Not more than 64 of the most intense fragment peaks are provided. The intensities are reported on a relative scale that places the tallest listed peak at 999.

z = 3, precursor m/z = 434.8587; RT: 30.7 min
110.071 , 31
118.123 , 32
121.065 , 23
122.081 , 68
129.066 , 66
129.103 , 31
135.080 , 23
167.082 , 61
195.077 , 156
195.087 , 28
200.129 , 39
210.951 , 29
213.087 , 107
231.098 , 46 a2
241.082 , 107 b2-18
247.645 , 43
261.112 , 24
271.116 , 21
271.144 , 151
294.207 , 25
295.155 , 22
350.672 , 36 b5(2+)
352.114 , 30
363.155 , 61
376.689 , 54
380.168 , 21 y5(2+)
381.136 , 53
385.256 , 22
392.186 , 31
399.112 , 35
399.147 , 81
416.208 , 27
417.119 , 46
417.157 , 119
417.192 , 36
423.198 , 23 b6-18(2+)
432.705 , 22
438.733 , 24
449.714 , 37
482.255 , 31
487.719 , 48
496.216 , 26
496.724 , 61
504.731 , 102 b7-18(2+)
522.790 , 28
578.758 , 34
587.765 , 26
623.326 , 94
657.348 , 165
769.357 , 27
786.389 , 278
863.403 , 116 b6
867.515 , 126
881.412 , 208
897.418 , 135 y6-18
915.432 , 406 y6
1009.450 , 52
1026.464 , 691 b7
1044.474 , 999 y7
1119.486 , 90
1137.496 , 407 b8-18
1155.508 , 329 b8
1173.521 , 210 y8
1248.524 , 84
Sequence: EEERRYYEE
Conf.: 99%
Modified residues: none
Error: +1.4 ppm
Bond coverage: 8 of 8
Protein match: LIM and calponin homology domains-containing protein 1 (LIMCH1, Q9UPQ0)
Precursor neutral mass: 1301.554 Da
Order not fixed by the main ion series: none

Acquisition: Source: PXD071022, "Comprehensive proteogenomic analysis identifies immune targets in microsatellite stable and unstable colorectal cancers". Sample: Homo sapiens. Conditions of this sample: material: primary tumor tissue (sigmoid colon); clinical group: colon adenocarcinoma; extract: HLA class I peptides (W6/32 immunoprecipitation). There was no protease digestion in this experiment. The measurements were made on Orbitrap Ascend.